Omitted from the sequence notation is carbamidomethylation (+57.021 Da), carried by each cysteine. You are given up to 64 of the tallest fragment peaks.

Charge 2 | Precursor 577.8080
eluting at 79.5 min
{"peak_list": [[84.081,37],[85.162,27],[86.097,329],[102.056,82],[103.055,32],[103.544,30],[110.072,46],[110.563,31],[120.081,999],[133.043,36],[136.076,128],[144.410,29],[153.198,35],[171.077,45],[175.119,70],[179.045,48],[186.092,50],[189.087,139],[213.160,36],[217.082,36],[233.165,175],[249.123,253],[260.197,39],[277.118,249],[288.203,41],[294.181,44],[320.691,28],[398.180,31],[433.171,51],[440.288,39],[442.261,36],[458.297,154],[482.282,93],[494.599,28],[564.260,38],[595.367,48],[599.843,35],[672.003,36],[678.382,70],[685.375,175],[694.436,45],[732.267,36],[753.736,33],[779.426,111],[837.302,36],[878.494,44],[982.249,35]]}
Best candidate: FEVTGYPTLK
Estimated confidence: almost certain, 99%
Chemical formula: C55H83N11O16
Calculated monoisotopic mass: 1153.6019 Da
Matched intensity: 59%
Backbone bonds with an ion: 5 of 9
Precursor neutral mass: 1153.601 Da
Ions assigned: 260.197 is y2 | 458.297 is y4 | 678.382 is y6 | 779.426 is y7 | 878.494 is y8 | 277.118 is b2 | 440.288 is y4-H2O | 249.123 is a2 | 84.081 is imm K-NH3 | 86.097 is imm L/I | 102.056 is imm E | 120.081 is imm F | 136.076 is imm Y

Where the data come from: Taxonomy: Sparus aurata. Conditions of this sample: material: liver; trial: net handling; time: 45 days. Digestion of the proteins employed trypsin. Instrument for these spectra: Q Exactive.